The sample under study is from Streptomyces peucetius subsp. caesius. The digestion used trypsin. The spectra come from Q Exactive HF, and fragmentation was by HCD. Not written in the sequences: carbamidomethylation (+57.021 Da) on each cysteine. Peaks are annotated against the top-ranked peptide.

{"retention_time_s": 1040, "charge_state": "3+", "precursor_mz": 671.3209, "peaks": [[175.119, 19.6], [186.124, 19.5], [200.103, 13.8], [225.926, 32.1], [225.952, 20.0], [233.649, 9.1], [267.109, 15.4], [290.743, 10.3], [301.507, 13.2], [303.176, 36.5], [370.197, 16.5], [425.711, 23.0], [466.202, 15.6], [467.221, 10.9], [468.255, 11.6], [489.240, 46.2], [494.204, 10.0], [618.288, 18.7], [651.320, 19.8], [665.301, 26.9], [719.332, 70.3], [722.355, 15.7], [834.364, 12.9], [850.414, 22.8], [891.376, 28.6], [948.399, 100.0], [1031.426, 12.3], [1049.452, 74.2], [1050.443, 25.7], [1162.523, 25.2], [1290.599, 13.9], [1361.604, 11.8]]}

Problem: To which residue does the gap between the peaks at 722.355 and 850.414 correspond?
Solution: The observed gap, 128.059, agrees with the residue mass of glutamine (Q), 128.059.

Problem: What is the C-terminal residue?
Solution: That is arginine (R).

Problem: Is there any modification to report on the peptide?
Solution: None to report.

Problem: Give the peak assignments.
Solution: y1 +R 175.119 | y2 +Q 303.176 | y4 +GE 489.240 | y5 +E 618.288 | y6 +T 719.332 | y7 +D 834.364 | y8 +G 891.376 | y9 +G 948.399 | y10 +T 1049.452 | y11 +L 1162.523 | y12 +Q 1290.599 | y13 +A 1361.604 | b2 +GK 186.124 | b6 651.320 | b7 +A 722.355 | b8 +Q 850.414 | b8++ 425.711 | y10-H2O 1031.426 | AQ internal 200.103 | EH internal 267.109 | AQEH internal 466.202

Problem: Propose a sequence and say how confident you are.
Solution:
- GKAQEHAQLTGGDTEGEQR, confident, 99%

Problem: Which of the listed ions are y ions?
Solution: y1, y2, y4, y5, y6, y7, y8, y9, y10, y11, y12 and y13.